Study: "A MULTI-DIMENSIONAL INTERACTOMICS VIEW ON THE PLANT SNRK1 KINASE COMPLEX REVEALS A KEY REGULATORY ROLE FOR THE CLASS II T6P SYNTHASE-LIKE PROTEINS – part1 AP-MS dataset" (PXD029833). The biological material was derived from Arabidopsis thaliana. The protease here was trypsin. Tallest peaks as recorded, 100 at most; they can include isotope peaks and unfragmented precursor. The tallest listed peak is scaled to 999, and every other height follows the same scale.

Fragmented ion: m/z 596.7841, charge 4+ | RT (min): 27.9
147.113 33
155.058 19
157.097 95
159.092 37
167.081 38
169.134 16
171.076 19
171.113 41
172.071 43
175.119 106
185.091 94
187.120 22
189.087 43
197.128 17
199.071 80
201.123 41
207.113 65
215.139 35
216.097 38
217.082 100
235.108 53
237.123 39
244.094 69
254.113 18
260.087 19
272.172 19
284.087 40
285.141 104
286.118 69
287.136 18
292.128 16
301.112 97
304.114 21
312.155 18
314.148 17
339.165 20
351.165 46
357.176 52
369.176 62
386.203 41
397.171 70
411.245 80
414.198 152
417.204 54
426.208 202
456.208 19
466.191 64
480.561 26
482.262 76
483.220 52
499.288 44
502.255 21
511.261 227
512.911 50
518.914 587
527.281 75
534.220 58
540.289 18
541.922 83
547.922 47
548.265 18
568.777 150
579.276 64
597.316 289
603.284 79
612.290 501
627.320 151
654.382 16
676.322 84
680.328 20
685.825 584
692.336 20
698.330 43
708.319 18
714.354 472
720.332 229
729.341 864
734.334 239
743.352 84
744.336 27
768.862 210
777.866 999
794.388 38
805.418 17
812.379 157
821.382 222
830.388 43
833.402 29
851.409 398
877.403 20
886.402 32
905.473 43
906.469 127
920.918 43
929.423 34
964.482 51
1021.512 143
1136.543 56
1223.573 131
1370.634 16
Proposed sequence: LGNELSESPSFSDGLHSSEHVR, probability 0.99
Mods: none
Elemental formula: C100H154N30O38
Intensity explained: 79%
Bonds covered: 16 of 21
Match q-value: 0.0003
Neutral mass: 2383.107 Da
Order taken from the database: L1-G2, N3-E4, S6-E7, G14-L15, H20-V21
What each peak is: y(14)^2+ (777.866); y(13)^2+ (729.341); y(14)^3+ (518.914); y(12)^2+ (685.825); y(11)^2+ (612.290); y(6) (714.354); y(7) (851.409); y(13)-H2O^2+ (720.332); y(9)^2+ (511.261); y(15)^2+ (821.382); y(14)-H2O^2+ (768.862); y(7)^2+ (426.208); b(8)-H2O (812.379); b(4) (414.198); y(5) (627.320); y(10)^2+ (568.777); y(9) (1021.512); y(11) (1223.573); y(1) (175.119); int(SE) (217.082); int(GNE) (301.112); int(SP-CO) (157.097); int(SP) (185.091); b(7) (743.352); y(3) (411.245); int(SE-H2O) (199.071); y(11)-H2O^2+ (603.284); b(5) (527.281); b(4)-NH3 (397.171); int(NE) (244.094); int(SF-CO) (207.113); int(PSFSD) (534.220); y(10) (1136.543); y(7)-H2O^2+ (417.204); int(SF) (235.108); int(NEL) (357.176); y(15)^3+ (547.922); a(5) (499.288); int(SE-CO) (189.087); b(8) (830.388); int(GN) (172.071); a(4) (386.203); b(2) (171.113); int(LS) (201.123); int(NE-CO) (216.097); int(SP-H2O) (167.081); y(17)^2+ (929.423); y(7)-H2O (833.402); int(SES) (304.114); y(9)-H2O^2+ (502.255); int(NEL-H2O) (339.165); int(SDG) (260.087); y(4) (540.289); y(12) (1370.634)